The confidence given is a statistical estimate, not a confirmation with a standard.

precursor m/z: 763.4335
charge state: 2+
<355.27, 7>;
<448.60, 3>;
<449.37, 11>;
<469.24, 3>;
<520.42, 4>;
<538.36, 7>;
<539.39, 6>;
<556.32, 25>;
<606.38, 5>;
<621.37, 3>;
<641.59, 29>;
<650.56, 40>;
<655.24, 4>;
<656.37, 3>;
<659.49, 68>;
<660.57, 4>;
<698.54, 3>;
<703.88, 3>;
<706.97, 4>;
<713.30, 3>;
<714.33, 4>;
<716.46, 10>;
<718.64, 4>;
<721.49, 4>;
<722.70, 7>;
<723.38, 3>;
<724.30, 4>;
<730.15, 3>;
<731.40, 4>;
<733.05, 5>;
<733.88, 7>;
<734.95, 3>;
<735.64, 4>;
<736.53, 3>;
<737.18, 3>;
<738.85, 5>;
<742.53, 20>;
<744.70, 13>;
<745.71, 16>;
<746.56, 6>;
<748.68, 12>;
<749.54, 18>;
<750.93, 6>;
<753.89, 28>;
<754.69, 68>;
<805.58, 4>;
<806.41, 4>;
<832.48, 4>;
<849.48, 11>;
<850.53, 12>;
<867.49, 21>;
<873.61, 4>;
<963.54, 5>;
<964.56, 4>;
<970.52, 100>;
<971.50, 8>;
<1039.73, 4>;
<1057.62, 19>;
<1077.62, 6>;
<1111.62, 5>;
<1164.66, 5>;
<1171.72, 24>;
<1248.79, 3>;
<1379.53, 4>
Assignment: LLQNSPITPLSQSK 99%
PTMs: none; Theoretical neutral mass: 1524.8512 Da; Mass error: +0.8 ppm; Share of listed intensity explained: 70%; Bond coverage: 10 of 13; Observed mass: 1524.852 Da
Ion assignments: {"355.27": "b3", "449.37": "y4", "469.24": "b4", "538.36": "b5-H2O", "556.32": "b5", "641.59": "y12-H2O++", "650.56": "y12++", "659.49": "y6", "660.57": "y6 13C", "706.97": "y13++", "742.53": "y7-H2O", "749.54": "b7-NH3", "754.69": "p-H2O++", "849.48": "b8-H2O", "850.53": "b8-NH3", "867.49": "b8", "873.61": "y8", "964.56": "b9", "970.52": "y9", "971.50": "y9 13C", "1057.62": "y10", "1077.62": "b10", "1164.66": "b11", "1171.72": "y11"}

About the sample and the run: The study covers Bathymodiolus thermophilus and Bathymodiolus azoricus. Experimental condition: material: gill tissue. Enzymatic digestion was performed using trypsin. Fragments were measured at unit resolution, so match them within 0.5 m/z.